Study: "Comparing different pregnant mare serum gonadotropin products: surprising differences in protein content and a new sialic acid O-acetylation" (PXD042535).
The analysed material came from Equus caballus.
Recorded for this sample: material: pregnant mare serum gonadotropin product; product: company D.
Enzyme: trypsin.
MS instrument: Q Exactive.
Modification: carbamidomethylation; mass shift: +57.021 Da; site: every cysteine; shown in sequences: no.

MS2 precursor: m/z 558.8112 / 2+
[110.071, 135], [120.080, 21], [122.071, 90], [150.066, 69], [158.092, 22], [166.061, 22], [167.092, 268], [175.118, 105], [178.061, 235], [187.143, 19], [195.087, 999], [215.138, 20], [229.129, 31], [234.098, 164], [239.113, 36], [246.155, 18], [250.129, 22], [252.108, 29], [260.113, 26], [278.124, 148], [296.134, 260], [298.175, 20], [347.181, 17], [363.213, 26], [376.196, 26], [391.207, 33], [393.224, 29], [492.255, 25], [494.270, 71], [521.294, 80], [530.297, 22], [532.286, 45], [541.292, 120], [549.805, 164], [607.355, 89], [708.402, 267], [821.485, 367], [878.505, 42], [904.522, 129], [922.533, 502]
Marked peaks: {"175.118": "y1 +R", "246.155": "y2 +A", "393.224": "y3 +F", "494.270": "y4 +T", "607.355": "y5 +L", "708.402": "y6 +T", "821.485": "y7 +L", "922.533": "y8 +T", "530.297": "y9^2 +H", "195.087": "b2 +GH", "296.134": "b3 +T", "158.092": "y1-NH3", "229.129": "y2-NH3", "376.196": "y3-NH3", "904.522": "y8-H2O", "521.294": "y9-H2O^2", "278.124": "b3-H2O", "391.207": "b4-H2O", "492.255": "b5-H2O", "167.092": "a2", "549.805": "parent-H2O^2", "187.143": "int. TL-CO", "215.138": "int. TL", "239.113": "int. HT", "110.071": "H immonium", "120.080": "F immonium"}
Suggested sequence: GHTLTLTFAR (secure)
Elemental formula: C50H81N15O14
Precursor error: -0.8 ppm
Share of listed intensity explained: 81%
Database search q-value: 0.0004
Species: Equus caballus
Precursor neutral mass: 1115.608 Da